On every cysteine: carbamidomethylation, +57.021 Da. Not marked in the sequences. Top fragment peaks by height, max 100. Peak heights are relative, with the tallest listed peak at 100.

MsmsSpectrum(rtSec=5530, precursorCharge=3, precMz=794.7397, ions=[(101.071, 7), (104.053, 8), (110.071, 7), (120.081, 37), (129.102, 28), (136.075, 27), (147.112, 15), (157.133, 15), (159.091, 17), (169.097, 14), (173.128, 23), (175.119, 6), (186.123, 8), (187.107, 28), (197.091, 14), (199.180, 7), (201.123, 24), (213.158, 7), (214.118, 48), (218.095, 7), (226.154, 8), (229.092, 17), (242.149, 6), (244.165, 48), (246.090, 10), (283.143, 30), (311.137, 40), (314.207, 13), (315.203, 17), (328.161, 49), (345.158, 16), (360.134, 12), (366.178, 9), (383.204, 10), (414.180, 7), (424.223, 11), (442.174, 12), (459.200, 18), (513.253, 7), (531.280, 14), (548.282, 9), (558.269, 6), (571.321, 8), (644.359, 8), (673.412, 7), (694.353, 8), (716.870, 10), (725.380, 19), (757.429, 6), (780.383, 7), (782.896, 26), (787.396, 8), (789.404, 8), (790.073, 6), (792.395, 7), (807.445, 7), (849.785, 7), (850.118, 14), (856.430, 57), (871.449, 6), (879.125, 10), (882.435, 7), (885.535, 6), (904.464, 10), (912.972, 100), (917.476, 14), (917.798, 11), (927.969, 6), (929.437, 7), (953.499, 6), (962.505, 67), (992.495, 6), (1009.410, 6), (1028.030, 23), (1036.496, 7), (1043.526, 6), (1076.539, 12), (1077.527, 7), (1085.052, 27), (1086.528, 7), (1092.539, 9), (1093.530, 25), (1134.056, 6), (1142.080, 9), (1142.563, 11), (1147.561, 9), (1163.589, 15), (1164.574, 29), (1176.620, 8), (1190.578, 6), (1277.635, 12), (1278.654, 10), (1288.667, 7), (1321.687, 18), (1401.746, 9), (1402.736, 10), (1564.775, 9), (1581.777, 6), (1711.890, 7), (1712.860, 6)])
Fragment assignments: y1+ +K (147.112), y2+ +P (244.165), y3+ +A (315.203), y5+ +SE (531.280), y6+ +L (644.359), y8+ +KL (885.535), y12+ (1321.687), y13++ +Q (725.380), y14+ +D (1564.775), y14++ (782.896), y15++ +F (856.430), y16++ +L (912.972), y17++ +V (962.505), y18++ +M (1028.030), y19++ +N (1085.052), y20++ +N (1142.080), b2+ +VN (214.118), b3+ +N (328.161), b4+ +M (459.200), b5+ +V (558.269), y1-H2O+ (129.102), y2-H2O+ (226.154), y13-NH3++ (716.870), y16-NH3++ (904.464), y17-H2O++ (953.499), y19-NH3++ (1076.539), b2-NH3+ (197.091), b3-NH3+ (311.137), b4-NH3+ (442.174), a2+ (186.123), int AP (169.097), int LS-CO (173.128), int LS (201.123), int VL (213.158), int NM-CO (218.095), int NN (229.092), int NM (246.090), int LLS (314.207), int NMV (345.158), int NNM (360.134), imm Q (101.071), imm M (104.053), imm F (120.081), imm Y (136.075)
Candidates:
1. VNNMVLFDQGTYDKLLSEAPK: 99%
Monoisotopic mass: 2381.1937 Da; Explained intensity: 63%; Bond coverage: 15 of 20; Measured neutral mass: 2381.197 Da; Residues whose order the peaks leave open: G10-D13, K14-L15, S17-E18

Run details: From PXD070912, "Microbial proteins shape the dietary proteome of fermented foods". Sample conditions: material: tempeh; extract: SDS lysate, S-Trap tryptic peptides. The sample was digested using trypsin. Spectra were acquired by HCD fragmentation; the instrument was Orbitrap Exploris 480.